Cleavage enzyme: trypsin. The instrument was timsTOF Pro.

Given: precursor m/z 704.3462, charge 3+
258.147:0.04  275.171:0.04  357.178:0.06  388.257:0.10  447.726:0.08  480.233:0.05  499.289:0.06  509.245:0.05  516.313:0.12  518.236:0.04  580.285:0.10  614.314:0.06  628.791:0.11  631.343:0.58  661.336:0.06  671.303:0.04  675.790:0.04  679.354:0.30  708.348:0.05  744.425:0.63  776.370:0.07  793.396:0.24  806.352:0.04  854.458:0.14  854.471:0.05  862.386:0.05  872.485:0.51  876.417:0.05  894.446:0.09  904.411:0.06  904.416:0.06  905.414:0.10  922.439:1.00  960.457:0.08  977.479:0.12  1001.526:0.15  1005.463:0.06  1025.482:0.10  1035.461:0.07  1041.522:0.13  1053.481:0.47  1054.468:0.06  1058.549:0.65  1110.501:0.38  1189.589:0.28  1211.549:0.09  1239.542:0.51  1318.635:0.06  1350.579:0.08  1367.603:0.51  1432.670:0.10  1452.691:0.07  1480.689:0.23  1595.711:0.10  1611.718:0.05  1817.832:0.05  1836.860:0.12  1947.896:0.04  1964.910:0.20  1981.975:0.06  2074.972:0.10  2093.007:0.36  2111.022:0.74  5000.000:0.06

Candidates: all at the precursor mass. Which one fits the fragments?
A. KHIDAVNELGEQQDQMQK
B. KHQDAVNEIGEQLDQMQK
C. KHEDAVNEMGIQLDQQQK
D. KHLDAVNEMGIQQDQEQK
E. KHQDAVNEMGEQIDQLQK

E, which is KHQDAVNEMGEQIDQLQK.

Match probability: 0.99
Assigned peaks: 275.171 y(2); 388.257 y(3); 516.313 y(4); 631.343 y(5); 744.425 y(6); 872.485 y(7); 1001.526 y(8); 1058.549 y(9); 1189.589 y(10); 1318.635 y(11); 1432.670 y(12); 509.245 b(4); 580.285 b(5); 679.354 b(6); 793.396 b(7); 922.439 b(8); 1053.481 b(9); 1110.501 b(10); 1239.542 b(11); 1367.603 b(12); 1480.689 b(13); 1595.711 b(14); 862.386 b(15)++; 1836.860 b(16); 1964.910 b(17); 258.147 y(2)-NH3; 499.289 y(4)-NH3; 614.314 y(5)-NH3; 854.471 y(7)-H2O; 1041.522 y(9)-NH3; 661.336 b(6)-H2O; 776.370 b(7)-NH3; 905.414 b(8)-NH3; 1035.461 b(9)-H2O; 518.236 b(9)-H2O++; 1350.579 b(12)-NH3; 675.790 b(12)-NH3++; 1947.896 b(17)-NH3; 894.446 a(8); 1025.482 a(9); 1211.549 a(11); 1452.691 a(13); 2111.022 precursor; 357.178 internal QID